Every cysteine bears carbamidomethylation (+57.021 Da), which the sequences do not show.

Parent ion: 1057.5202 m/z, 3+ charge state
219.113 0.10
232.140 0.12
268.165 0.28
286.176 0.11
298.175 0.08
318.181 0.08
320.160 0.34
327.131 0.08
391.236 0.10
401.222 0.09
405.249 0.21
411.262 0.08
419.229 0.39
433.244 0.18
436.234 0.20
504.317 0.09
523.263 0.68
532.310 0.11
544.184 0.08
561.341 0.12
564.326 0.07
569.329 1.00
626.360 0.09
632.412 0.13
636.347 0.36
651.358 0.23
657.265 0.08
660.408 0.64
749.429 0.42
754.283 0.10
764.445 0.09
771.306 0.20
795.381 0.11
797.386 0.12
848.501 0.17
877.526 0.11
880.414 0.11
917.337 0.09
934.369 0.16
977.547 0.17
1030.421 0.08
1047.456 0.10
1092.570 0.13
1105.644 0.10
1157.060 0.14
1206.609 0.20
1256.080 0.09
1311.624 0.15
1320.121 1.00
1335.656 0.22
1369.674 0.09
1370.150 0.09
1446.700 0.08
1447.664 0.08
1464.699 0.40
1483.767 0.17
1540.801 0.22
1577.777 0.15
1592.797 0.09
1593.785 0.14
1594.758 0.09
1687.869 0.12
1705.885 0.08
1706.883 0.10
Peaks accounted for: 232.140 (y2 +GR); 436.234 (y4 +GF); 523.263 (y5 +S); 636.347 (y6 +I); 749.429 (y7 +L); 848.501 (y8 +V); 977.547 (y9 +E); 1092.570 (y10 +D); 1206.609 (y11 +N); 1335.656 (y12 +E); 1464.699 (y13 +E); 1577.777 (y14 +I); 1256.080 (y22++); 561.341 (b5); 660.408 (b6 +V); 1593.785 (b14); 797.386 (b14++); 1706.883 (b15 +I); 1446.700 (y13-H2O); 1447.664 (y13-NH3); 1370.150 (y24-H2O++); 632.412 (a6); 268.165 (int(ITA-H2O)); 286.176 (int(ITA)); 318.181 (int(AFV)); 320.160 (int(TAF)); 327.131 (int(PND)); 419.229 (int(TAFV)); 433.244 (int(ITAF)); 544.184 (int(PNDGC)); 657.265 (int(PNDGCL))
Candidates, best first:
  KITAFVPNDGCLNYIEENDEVLISGFGR (confidence 0.99)
Calculated mass: 3169.5390 Da; Error: -0.1 ppm; Explained intensity: 53%; Cleavages seen: 14 of 27; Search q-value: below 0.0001; Organism: Nematostella vectensis; Measured neutral mass: 3169.539 Da; Order not shown by the fragments: K1-F5, P7-Y14, G25-F26, G27-R28

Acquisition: The sample analysed here came from Nematostella vectensis. The protein sample was treated with trypsin for digestion. Data were collected with HCD fragmentation on Q Exactive.